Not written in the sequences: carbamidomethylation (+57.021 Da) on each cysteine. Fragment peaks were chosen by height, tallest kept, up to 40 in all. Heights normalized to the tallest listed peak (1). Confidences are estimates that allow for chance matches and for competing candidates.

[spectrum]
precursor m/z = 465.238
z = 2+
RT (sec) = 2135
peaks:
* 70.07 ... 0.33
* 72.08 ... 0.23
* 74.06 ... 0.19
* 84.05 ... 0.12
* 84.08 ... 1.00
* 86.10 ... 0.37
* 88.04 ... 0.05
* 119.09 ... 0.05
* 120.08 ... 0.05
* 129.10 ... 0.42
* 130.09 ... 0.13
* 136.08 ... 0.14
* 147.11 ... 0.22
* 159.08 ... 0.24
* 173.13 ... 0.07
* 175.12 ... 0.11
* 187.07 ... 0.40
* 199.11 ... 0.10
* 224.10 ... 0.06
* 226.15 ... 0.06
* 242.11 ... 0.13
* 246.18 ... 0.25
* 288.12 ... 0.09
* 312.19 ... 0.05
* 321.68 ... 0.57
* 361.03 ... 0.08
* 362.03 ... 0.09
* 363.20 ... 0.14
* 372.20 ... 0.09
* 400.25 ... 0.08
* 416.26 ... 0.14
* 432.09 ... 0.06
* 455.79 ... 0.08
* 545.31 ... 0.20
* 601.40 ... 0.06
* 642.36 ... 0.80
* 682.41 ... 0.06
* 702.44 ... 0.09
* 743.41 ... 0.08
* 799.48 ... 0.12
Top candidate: DATPEQLR
Conf.: confident
Modified residues: none
Chemical formula: C38H64N12O15
Monoisotopic mass: 928.4614 Da
Matched intensity: 53%
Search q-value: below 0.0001
From protein: Component of the inner spore coat (BATR1942_01040, A0ABM5LTI7)
Measured neutral mass: 928.461 Da
Order not shown by the fragments: D1-A2, Q6-L7
Peak labels: [(175.12, "y(1)+"), (416.26, "y(3)+"), (545.31, "y(4)+"), (642.36, "y(5)+"), (321.68, "y(5)++"), (743.41, "y(6)+"), (372.20, "y(6)++"), (187.07, "b(2)+"), (288.12, "b(3)+"), (363.20, "y(6)-H2O++"), (88.04, "a(1)+"), (159.08, "a(2)+"), (199.11, "int. TP"), (70.07, "Imm-P"), (74.06, "Imm-T"), (84.05, "Imm-E-H2O"), (86.10, "Imm-L/I")]

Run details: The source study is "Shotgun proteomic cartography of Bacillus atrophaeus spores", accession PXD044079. The sample is from Bacillus atrophaeus ATCC 9372. The sample: strain: ATCC 9372; material: spores; extract: SDS-PAGE single band, trypsin digest. Protein cleavage by trypsin. Instrument = Q Exactive HF.